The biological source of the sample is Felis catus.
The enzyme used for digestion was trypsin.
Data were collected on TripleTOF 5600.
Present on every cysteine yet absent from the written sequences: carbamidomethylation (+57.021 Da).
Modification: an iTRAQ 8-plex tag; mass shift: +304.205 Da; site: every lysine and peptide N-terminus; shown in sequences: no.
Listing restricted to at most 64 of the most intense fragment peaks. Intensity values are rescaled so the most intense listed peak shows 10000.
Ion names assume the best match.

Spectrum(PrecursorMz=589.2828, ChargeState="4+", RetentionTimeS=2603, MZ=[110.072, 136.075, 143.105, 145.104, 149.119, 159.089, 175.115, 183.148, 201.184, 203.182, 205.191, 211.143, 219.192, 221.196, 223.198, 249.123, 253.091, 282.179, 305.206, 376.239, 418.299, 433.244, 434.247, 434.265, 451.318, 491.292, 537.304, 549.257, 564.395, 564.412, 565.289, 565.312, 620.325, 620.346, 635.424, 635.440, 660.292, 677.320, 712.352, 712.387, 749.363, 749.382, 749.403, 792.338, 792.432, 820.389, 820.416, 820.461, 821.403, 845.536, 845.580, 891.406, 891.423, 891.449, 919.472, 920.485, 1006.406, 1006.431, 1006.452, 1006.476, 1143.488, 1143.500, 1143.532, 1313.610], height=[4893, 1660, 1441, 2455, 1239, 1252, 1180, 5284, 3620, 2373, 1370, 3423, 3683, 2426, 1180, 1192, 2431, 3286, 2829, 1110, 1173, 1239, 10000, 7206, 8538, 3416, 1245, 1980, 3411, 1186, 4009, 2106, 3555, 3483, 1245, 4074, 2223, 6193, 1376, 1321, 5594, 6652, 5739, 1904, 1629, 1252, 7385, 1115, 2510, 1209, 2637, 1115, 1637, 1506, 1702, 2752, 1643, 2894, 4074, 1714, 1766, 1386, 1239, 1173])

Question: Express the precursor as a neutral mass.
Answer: That works out to 2353.102 Da: (m/z − 1.00728) × 4.

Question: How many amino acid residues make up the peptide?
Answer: It contains 17 residues.

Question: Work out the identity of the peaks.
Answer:
175.115	y1 +R
549.257	y4 +GWM
677.320	y5 +Q
792.338	y6 +D
891.406	y7 +V
1006.431	y8 +D
1143.500	y9 +H
1313.610	y11 +GL
434.247	b1 +E
565.289	b2 +M
712.352	b3 +F
660.292	y5-NH3
537.304	a2
110.072	Imm-H
159.089	Imm-W

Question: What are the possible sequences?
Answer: EMFEVTGLHDVDQGWMR 99%

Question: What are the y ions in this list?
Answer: y1, y4, y5, y6, y7, y8, y9 and y11.

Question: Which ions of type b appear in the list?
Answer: b1, b2 and b3.